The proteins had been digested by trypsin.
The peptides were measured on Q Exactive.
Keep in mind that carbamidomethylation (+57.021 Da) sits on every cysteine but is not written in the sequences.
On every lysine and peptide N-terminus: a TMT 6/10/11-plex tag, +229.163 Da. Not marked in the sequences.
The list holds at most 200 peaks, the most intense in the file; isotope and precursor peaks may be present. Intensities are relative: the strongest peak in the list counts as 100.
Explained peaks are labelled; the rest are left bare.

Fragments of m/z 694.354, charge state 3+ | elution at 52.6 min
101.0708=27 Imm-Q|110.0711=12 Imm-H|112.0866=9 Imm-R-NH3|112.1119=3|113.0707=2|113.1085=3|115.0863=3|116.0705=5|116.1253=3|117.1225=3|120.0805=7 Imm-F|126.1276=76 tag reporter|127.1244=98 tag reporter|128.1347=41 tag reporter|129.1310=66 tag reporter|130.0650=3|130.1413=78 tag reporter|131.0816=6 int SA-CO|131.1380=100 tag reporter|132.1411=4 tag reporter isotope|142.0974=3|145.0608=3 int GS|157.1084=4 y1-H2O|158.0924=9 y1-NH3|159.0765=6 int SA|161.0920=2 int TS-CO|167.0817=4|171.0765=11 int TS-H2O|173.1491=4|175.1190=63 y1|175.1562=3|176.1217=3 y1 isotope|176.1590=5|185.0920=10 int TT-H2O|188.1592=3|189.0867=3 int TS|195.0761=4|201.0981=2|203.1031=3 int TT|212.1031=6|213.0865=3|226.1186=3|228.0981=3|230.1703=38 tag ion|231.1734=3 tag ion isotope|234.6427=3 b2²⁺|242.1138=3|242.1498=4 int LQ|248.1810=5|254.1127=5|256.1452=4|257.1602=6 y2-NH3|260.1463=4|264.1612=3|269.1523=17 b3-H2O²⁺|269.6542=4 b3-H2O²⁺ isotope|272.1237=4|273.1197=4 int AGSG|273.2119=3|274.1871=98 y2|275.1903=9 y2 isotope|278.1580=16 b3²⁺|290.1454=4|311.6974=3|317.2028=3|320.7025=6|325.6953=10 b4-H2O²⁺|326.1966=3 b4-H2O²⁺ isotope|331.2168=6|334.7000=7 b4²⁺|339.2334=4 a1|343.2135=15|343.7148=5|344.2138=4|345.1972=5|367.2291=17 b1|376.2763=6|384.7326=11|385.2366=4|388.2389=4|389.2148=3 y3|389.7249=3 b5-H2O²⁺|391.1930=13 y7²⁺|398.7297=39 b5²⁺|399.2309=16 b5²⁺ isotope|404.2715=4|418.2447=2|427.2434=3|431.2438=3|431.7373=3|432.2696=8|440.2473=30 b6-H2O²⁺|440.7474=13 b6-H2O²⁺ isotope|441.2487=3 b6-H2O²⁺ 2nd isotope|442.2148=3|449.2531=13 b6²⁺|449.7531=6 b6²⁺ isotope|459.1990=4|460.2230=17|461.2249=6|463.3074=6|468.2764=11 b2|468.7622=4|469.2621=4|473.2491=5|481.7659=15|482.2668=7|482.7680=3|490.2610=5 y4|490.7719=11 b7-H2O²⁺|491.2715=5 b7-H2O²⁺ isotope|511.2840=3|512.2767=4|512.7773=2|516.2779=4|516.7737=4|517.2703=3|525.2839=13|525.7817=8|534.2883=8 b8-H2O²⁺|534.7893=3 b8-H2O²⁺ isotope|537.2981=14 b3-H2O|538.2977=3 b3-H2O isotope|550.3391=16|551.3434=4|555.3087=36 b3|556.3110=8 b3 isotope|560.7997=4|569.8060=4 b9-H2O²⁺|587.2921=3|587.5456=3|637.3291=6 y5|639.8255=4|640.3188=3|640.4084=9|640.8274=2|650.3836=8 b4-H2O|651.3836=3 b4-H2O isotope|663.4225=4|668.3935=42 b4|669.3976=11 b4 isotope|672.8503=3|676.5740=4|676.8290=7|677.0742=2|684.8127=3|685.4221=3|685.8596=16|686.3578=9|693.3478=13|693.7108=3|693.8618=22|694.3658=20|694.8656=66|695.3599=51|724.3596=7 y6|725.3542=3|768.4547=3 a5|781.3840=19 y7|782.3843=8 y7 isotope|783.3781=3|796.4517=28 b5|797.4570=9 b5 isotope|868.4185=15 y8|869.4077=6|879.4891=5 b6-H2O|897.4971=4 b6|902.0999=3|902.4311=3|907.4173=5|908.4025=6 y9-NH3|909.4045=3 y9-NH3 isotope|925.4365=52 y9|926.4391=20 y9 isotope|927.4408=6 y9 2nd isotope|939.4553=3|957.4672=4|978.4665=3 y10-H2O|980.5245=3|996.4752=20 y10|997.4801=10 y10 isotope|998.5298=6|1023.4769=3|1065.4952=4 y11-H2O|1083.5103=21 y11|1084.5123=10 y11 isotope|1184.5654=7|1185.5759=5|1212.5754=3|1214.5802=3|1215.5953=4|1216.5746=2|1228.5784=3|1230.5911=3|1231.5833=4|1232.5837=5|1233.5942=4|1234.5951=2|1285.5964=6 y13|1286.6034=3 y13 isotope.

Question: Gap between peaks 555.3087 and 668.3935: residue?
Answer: The gap comes to 113.0848. The residue that fits is leucine or isoleucine (L/I), residue mass 113.0841.

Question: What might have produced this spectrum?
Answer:
- HTSLQTTSAGSGSFTDVR - 0.99